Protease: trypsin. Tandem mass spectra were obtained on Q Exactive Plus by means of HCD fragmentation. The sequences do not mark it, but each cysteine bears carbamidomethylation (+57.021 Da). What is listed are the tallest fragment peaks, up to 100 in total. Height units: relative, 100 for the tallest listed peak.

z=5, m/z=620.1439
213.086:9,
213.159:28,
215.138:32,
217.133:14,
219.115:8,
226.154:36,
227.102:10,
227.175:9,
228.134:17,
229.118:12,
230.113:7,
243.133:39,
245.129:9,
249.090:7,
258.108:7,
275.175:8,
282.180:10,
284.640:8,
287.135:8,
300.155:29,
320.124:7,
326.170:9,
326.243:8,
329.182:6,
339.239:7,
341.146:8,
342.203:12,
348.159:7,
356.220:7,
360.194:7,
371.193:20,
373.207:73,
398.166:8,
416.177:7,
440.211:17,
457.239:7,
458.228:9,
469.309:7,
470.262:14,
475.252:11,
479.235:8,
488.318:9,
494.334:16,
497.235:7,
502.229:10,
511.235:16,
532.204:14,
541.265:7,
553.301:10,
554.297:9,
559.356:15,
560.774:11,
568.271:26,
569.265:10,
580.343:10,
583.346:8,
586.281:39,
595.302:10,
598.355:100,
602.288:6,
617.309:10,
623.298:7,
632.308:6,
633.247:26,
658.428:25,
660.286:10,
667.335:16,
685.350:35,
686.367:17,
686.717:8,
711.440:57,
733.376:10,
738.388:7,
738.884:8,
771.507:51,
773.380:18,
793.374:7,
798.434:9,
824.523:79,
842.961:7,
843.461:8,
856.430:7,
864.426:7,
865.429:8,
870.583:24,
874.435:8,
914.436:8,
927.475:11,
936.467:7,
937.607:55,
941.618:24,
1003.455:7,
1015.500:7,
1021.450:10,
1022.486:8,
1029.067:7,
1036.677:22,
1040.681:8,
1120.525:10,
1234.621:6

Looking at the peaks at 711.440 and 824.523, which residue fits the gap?
The gap is 113.083, which matches leucine or isoleucine (L/I), residue mass 113.084.

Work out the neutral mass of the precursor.
3095.683 Da = 5 × (m/z − 1.00728).

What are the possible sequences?
  VAEGTQVLELPFKGDDITM[Oxidation]VLILPKPEK, probability 0.99

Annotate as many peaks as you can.
373.21 → y3
598.36 → y5
711.44 → y6
356.22 → y6++
824.52 → y7
937.61 → y8
469.31 → y8++
1036.68 → y9
842.96 → y15++
1029.07 → y18++
300.16 → b3
458.23 → b5
586.28 → b6
685.35 → b7
798.43 → b8
927.48 → b9
580.34 → y5-H2O
440.21 → b5-H2O
568.27 → b6-H2O
667.34 → b7-H2O
213.16 → int(VL)
215.14 → int(IT)
217.13 → int(PF-CO)
226.15 → int(PK)
227.10 → int(PE)
227.18 → int(LI)
228.13 → int(QV)
229.12 → int(DI)
230.11 → int(TQ)
243.13 → int(LE)
245.13 → int(PF)
249.09 → int(TM[Oxidation])
258.11 → int(AEG)
287.14 → int(GTQ)
326.24 → int(VLI)
329.18 → int(TQV)
339.24 → int(LPK)
342.20 → int(VLE)
348.16 → int(TM[Oxidation]V)
360.19 → int(M[Oxidation]VL)
416.18 → int(EGTQ)
470.26 → int(QVLE)
843.46 → y15++ isotope

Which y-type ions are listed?
y3, y5, y6, y7, y8, y9, y15 and y18.

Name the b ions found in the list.
b3, b5, b6, b7, b8 and b9.

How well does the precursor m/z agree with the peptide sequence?
The calculated m/z equals 620.1438; accordingly, the error equals +0.1 ppm.

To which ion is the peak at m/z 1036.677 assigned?
That's y9 at m/z 1036.677, in other words the last 9 residues (VLILPKPEK), charge 1+.